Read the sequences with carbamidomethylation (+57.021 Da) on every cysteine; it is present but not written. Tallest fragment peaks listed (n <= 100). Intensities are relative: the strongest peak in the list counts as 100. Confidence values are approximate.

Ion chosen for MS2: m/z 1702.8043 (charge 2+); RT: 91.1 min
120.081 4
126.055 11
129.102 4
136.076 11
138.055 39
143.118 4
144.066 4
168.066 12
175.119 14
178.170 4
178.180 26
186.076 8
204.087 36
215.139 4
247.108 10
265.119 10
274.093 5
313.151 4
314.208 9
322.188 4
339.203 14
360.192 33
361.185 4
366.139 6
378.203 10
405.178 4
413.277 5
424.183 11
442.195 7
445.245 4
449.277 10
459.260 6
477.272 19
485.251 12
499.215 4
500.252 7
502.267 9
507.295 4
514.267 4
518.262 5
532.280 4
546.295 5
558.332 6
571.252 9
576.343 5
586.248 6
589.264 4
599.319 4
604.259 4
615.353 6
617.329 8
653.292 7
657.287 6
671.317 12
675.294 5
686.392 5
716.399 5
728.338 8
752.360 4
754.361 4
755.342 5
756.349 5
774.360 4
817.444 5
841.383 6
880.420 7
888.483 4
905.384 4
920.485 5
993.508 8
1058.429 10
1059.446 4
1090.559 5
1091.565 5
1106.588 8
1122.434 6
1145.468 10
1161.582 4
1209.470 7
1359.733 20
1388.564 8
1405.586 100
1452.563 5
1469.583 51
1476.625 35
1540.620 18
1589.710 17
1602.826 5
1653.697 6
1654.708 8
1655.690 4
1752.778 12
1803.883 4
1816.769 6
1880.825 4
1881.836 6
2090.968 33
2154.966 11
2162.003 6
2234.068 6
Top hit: YTIVVSATASDAAPLQYLAPYSGCSM(ox)GEYFR
Confidence: almost certain, 99%
Lower-ranked matches: none
Formula: C152H226N36O49S2
Theoretical neutral mass: 3403.5741 Da
Cleavages seen: 16 of 30
Measured neutral mass: 3403.594 Da
Fragment matches:
m/z 175.119: y1
m/z 322.188: y2
m/z 485.251: y3
m/z 671.317: y5
m/z 905.384: y7
m/z 1122.434: y9
m/z 1209.470: y10
m/z 1469.583: y12
m/z 1540.620: y13
m/z 1653.697: y14
m/z 1816.769: y15
m/z 2154.966: y18
m/z 265.119: b2
m/z 378.203: b3
m/z 477.272: b4
m/z 576.343: b5
m/z 841.383: y7-CH4SO
m/z 1145.468: y10-CH4SO
m/z 1405.586: y12-CH4SO
m/z 1452.563: y12-NH3
m/z 1476.625: y13-CH4SO
m/z 1589.710: y14-CH4SO
m/z 1752.778: y15-CH4SO
m/z 1880.825: y16-CH4SO
m/z 2090.968: y18-CH4SO
m/z 2162.003: y19-CH4SO
m/z 247.108: b2-H2O
m/z 360.192: b3-H2O
m/z 459.260: b4-H2O
m/z 558.332: b5-H2O
m/z 716.399: b7-H2O
m/z 817.444: b8-H2O
m/z 888.483: b9-H2O
m/z 1161.582: b12-H2O
m/z 449.277: a4
m/z 314.208: internal TIV
m/z 339.203: internal PLQ
m/z 405.178: internal PYSG
m/z 413.277: internal TIVV
m/z 445.245: internal YLAP
m/z 502.267: internal PLQY
m/z 615.353: internal PLQYL
m/z 686.392: internal PLQYLA
m/z 120.081: Imm-F
m/z 136.076: Imm-Y
m/z 1654.708: y14 13C
m/z 1881.836: y16-CH4SO 13C

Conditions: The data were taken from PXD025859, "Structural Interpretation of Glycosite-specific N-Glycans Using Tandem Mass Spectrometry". Sample details: organism: Mus musculus; material: brain; treatment: untreated; extract: MAX glycopeptide enrichment. Digest: trypsin. How were the spectra acquired? On Orbitrap Fusion Lumos, using HCD.